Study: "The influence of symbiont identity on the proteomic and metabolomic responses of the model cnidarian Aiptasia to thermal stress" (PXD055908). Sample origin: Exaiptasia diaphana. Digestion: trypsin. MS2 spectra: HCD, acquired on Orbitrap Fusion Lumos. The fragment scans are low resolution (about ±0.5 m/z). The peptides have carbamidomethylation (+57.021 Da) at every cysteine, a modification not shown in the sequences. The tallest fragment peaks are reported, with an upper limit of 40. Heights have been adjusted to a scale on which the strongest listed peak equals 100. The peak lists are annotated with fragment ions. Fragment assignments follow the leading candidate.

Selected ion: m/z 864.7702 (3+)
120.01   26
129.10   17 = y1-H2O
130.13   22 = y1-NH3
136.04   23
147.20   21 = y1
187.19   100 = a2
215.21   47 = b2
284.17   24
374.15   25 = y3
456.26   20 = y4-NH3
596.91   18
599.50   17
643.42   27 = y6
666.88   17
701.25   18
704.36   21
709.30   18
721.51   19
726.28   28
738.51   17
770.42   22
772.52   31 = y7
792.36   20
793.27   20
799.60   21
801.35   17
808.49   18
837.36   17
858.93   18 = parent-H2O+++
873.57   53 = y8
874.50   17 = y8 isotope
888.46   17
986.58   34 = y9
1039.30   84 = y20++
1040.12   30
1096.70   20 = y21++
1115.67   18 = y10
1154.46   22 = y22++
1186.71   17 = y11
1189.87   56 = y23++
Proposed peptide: TLADDPALSGDQSLAEITEGLVNLK with a sodium ion in place of a proton (+21.982 Da); the site is not settled
How sure: probable, 90%
Species: Exaiptasia diaphana | Neutral mass: 2591.289 Da